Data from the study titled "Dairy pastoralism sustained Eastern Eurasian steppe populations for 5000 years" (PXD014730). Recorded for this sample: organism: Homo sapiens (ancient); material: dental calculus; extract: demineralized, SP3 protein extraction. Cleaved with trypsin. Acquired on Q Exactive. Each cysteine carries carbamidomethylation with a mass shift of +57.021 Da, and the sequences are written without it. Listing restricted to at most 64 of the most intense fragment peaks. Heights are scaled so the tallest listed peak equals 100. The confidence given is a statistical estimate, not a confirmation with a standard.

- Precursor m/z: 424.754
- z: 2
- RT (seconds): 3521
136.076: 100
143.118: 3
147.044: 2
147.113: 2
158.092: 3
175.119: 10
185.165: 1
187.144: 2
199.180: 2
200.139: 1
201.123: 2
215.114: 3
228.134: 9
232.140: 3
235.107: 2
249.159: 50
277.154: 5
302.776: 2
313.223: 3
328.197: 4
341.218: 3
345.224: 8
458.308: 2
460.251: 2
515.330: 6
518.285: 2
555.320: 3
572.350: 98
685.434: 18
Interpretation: YLGGLLGR
Chance of being right: 0.50
Could also be: YLGGLIGR [0.50]
Fragment annotation, assuming the first:
175.119	y1 +R
232.140	y2 +G
345.224	y3 +L
458.308	y4 +L
515.330	y5 +G
572.350	y6 +G
685.434	y7 +L
277.154	b2 +YL
158.092	y1-NH3
215.114	y2-NH3
328.197	y3-NH3
555.320	y6-NH3
249.159	a2
228.134	int. LGG
341.218	int. LGGL
136.076	imm Y